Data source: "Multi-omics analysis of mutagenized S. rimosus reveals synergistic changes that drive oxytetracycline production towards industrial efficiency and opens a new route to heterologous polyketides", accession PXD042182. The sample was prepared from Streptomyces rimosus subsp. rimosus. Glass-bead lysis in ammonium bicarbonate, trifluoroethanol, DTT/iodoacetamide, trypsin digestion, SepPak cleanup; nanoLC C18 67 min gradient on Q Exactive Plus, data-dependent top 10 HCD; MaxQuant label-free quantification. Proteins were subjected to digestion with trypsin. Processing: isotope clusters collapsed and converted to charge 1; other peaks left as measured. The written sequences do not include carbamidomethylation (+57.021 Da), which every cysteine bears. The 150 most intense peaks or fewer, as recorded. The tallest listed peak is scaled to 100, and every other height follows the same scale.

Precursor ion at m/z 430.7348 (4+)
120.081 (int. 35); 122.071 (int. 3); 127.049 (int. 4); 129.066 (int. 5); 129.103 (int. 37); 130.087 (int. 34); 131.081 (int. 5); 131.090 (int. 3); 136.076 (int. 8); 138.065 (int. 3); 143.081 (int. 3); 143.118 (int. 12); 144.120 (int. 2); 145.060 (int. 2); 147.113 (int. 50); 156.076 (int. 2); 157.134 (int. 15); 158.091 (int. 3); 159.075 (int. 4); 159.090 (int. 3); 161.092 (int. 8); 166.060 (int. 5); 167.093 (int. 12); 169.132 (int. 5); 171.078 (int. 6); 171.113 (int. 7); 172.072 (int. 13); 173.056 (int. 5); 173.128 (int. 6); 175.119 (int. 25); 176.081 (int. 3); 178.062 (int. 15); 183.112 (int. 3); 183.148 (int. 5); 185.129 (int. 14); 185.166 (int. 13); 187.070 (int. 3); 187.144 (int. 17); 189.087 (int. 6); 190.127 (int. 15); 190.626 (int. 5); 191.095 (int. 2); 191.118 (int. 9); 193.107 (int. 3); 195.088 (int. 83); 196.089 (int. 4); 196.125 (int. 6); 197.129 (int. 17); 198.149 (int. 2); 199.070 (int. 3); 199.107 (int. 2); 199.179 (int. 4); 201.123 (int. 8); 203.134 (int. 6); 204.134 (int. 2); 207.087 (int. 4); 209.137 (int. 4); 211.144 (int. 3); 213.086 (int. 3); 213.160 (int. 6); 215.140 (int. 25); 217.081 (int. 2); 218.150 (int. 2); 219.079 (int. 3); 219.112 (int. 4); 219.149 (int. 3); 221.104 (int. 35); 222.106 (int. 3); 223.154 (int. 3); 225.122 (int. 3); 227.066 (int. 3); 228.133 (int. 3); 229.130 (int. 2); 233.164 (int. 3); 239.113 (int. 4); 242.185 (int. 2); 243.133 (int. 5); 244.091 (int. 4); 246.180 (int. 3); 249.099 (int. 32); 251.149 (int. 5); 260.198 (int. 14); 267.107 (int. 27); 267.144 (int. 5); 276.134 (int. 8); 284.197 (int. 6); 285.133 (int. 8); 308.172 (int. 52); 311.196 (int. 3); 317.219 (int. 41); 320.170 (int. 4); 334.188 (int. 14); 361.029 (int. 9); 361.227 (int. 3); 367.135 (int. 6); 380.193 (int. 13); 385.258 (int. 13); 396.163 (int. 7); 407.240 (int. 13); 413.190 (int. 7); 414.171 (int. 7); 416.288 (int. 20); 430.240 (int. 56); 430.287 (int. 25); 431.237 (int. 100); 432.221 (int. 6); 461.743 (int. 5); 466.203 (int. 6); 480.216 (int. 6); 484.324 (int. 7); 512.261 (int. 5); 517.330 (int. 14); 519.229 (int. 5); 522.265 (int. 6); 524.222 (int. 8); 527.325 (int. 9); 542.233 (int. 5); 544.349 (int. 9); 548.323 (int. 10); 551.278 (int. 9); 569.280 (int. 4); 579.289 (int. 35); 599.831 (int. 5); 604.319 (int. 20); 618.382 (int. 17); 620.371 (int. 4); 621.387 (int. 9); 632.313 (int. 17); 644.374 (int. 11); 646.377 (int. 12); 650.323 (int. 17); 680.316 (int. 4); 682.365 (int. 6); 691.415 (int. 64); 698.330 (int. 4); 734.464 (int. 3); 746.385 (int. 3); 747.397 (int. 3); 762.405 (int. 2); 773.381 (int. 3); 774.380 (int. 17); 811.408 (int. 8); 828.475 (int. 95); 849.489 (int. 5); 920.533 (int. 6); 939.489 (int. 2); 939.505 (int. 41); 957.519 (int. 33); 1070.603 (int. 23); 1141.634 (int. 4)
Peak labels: 147.113 -> y1, 260.198 -> y2, 317.219 -> y3, 416.288 -> y4, 544.349 -> y5, 691.415 -> y6, 828.475 -> y7, 957.519 -> y8, 1070.603 -> y9, 1141.634 -> y10, 599.831 -> y11++, 195.088 -> b2, 308.172 -> b3, 407.240 -> b4, 522.265 -> b5, 579.289 -> b6, 650.323 -> b7, 129.103 -> y1-H2O, 130.087 -> y1-NH3, 242.185 -> y2-H2O, 527.325 -> y5-NH3, 939.505 -> y8-H2O, 632.313 -> b7-H2O, 167.093 -> a2, 129.066 -> GA internal, 143.118 -> GL-CO internal, 145.060 -> DG-CO internal, 157.134 -> AI-CO internal, 171.113 -> GL internal, 173.056 -> DG internal, 185.129 -> AI internal, 185.166 -> IV-CO internal, 213.160 -> IV internal, 215.140 -> IE-CO internal, 223.154 -> HI-CO internal, 225.122 -> IE-H2O internal, 228.133 -> QV internal, 239.113 -> EH-CO internal, 243.133 -> IE internal, 244.091 -> DGA internal, 249.099 -> EH-H2O internal, 251.149 -> HI internal, 267.107 -> EH internal, 276.134 -> FQ internal, 285.133 -> HF internal, 380.193 -> IEH internal, 432.221 -> FQVG internal, 512.261 -> HFQV internal, 542.233 -> EHFQ internal, 120.081 -> imm(F), 131.090 -> y1-NH3 isotope, 144.120 -> GL-CO internal isotope, 196.089 -> b2 isotope
Leading candidate: GHIVDGAIEHFQVGLK (very strong)
Modifications: none
Calculated mass: 1718.9104 Da
Error: -0.2 ppm
Intensity explained: 56%
From protein: Dodecin family protein (SRIMR7_05210, A0ABY3YV47)
Protein positions: 47-62
Protein's organism: Streptomyces rimosus